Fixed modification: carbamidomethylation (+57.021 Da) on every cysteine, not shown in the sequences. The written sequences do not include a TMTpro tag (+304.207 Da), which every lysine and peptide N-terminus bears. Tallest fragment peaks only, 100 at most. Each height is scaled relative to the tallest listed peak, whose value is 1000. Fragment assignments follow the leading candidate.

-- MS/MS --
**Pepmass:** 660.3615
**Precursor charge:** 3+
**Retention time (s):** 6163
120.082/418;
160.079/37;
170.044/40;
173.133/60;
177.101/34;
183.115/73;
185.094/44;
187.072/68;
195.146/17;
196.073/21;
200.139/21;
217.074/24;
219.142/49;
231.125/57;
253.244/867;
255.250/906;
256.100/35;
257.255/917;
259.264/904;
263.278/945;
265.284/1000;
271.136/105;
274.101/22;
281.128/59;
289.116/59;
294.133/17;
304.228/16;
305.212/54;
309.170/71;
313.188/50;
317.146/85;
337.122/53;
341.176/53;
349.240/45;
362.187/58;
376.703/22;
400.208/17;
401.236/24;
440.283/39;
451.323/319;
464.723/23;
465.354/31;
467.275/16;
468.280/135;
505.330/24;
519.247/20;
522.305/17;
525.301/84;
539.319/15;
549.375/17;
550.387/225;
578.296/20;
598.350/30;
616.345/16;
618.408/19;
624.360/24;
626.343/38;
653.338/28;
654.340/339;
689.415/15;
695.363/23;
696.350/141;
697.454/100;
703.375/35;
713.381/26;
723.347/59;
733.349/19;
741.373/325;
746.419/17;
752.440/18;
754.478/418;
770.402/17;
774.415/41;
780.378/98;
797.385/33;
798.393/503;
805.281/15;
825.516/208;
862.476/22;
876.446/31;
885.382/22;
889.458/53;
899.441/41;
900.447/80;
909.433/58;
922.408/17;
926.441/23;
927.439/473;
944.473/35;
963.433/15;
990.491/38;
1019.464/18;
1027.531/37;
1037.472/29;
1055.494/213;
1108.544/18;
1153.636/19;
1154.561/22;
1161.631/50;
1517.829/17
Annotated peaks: {"451.323": "y(1)", "550.387": "y(2)", "697.454": "y(3)", "754.478": "y(4)", "825.516": "y(5)", "468.280": "b(1)", "525.301": "b(2)", "654.340": "b(3)", "741.373": "b(4)", "798.393": "b(5)", "927.439": "b(6)", "1055.494": "b(7)", "1154.561": "b(8)", "780.378": "b(5)-H2O", "909.433": "b(6)-H2O", "1037.472": "b(7)-H2O", "440.283": "a(1)", "626.343": "a(3)", "713.381": "a(4)", "770.402": "a(5)", "899.441": "a(6)", "274.101": "GES internal", "120.082": "immonium F", "305.212": "intact tag"}
Peptide matches:
- YGESGEQVAGFVK: 0.99
Modifications: only the fixed ones
Share of listed intensity explained: 34%
Cleavages seen: 12 of 12
Observed mass: 1978.063 Da
Cleavage: one end was not made by the enzyme
Residues whose order the peaks leave open: none

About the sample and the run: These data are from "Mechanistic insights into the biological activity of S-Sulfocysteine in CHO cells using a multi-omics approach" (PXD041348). The sample was obtained from Cricetulus griseus. Sample conditions: run type: fraction series; strain: CHO-K1 GS; material: cells; extract: tryptic peptides, high pH reversed-phase fraction; fraction: fraction 2. Digestion: trypsin. What were the spectra measured on? timsTOF Pro.